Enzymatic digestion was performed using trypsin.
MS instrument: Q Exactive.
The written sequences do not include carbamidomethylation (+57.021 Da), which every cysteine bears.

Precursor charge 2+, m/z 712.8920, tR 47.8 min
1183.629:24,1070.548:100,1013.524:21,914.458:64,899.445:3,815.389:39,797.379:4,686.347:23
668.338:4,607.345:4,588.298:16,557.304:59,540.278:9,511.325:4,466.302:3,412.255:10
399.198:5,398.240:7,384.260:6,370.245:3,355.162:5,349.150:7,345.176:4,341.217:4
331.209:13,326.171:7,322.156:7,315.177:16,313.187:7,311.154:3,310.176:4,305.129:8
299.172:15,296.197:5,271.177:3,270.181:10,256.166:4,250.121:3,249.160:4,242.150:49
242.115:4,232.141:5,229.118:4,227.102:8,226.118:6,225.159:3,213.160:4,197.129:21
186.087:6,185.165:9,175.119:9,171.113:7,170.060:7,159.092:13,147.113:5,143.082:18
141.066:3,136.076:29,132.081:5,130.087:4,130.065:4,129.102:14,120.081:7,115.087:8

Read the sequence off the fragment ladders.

Precursor m/z = 712.8920, charge = 2+, neutral mass = 1423.769 Da.

y ions: C-terminus first, starting mass water plus a proton (19.018):
y1 175.119: +156.101 = R
y2 232.141: +57.022 = G
y3 331.209: +99.068 = V
y5 557.304: +226.095 = a gap, perhaps E + P
y6 686.347: +129.043 = E
y7 815.389: +129.042 = E
y8 914.458: +99.069 = V
y9 1013.524: +99.066 = V
y10 1070.548: +57.024 = G
y11 1183.629: +113.081 = L/I
The last y ion falls 241.15 short of MH+, which corresponds to a gap, perhaps L/I + Q

With a proton (1.007) as the starting point, the b ladder from the N-terminus reads:
b2 143.082: +142.075 = tentatively A + A
b3 242.150: +99.068 = V
b5 412.255: +170.105 = a gap, perhaps A + V, or G + L/I
b6 511.325: +99.070 = V

From these steps alone: [gap 142.075]VLGVVEE[gap 226.095]VGR. L is written for L/I.

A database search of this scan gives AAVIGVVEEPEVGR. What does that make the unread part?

AA accounts for the 142.075 gap (calc. 142.074).
PE accounts for the 226.095 gap (calc. 226.095).
Peptide mass: 1423.767 Da (calculated).

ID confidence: almost certain
Marked peaks: 115.087 a2 | 143.082 b2 | 171.113 AV internal | 175.119 y1 | 185.165 VI-CO internal | 213.160 VI internal | 227.102 EP internal | 229.118 VE internal | 232.141 y2 | 242.150 b3 | 256.166 GVV internal | 270.181 VIG internal | 326.171 PEV internal | 331.209 y3 | 341.217 AVIG internal | 384.260 a5 | 399.198 y7-H2O 2+ | 412.255 b5 | 511.325 b6 | 540.278 y5-NH3 | 557.304 y5 | 668.338 y6-H2O | 686.347 y6 | 797.379 y7-H2O | 815.389 y7 | 914.458 y8 | 1013.524 y9 | 1070.548 y10 | 1183.629 y11